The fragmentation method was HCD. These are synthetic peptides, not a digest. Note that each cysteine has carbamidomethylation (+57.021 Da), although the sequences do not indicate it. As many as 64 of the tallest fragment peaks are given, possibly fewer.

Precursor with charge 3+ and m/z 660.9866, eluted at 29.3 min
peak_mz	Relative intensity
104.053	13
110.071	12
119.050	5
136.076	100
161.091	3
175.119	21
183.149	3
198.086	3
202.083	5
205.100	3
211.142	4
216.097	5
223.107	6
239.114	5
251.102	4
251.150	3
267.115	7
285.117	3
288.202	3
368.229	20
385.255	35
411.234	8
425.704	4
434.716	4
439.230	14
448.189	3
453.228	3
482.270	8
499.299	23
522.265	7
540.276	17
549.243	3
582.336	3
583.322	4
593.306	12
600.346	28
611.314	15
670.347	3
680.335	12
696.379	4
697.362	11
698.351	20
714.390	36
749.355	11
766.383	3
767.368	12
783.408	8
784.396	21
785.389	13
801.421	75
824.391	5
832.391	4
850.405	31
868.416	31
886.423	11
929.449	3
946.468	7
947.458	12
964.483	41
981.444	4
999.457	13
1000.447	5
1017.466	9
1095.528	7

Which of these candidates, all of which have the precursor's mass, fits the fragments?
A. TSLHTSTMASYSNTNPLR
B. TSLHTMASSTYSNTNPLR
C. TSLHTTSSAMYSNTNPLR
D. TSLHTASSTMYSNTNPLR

D fits best.

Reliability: almost certain
Peak labels:
| m/z | ion |
|---|---|
| 104.053 | M immonium |
| 110.071 | H immonium |
| 136.076 | Y immonium |
| 161.091 | a2 |
| 175.119 | y1 |
| 183.149 | int PL-CO |
| 198.086 | int NT-H2O |
| 202.083 | int SN |
| 211.142 | int PL |
| 216.097 | int NT |
| 223.107 | int YS-CO |
| 239.114 | int HT |
| 251.102 | int YS |
| 251.150 | int LH |
| 288.202 | y2 |
| 368.229 | y3-NH3 |
| 385.255 | y3 |
| 411.234 | a4 |
| 434.716 | b9-H2O++ |
| 439.230 | b4 |
| 482.270 | y4-NH3 |
| 499.299 | y4 |
| 522.265 | b5-H2O |
| 540.276 | b5 |
| 582.336 | y5-H2O |
| 583.322 | y5-NH3 |
| 593.306 | b6-H2O |
| 600.346 | y5 |
| 611.314 | b6 |
| 670.347 | a7 |
| 680.335 | b7-H2O |
| 696.379 | y6-H2O |
| 697.362 | y6-NH3 |
| 698.351 | b7 |
| 714.390 | y6 |
| 767.368 | b8-H2O |
| 783.408 | y7-H2O |
| 784.396 | y7-NH3 |
| 801.421 | y7 |
| 868.416 | b9-H2O |
| 886.423 | b9 |
| 946.468 | y8-H2O |
| 947.458 | y8-NH3 |
| 964.483 | y8 |
| 999.457 | b10-H2O |
| 1017.466 | b10 |
| 1095.528 | y9 |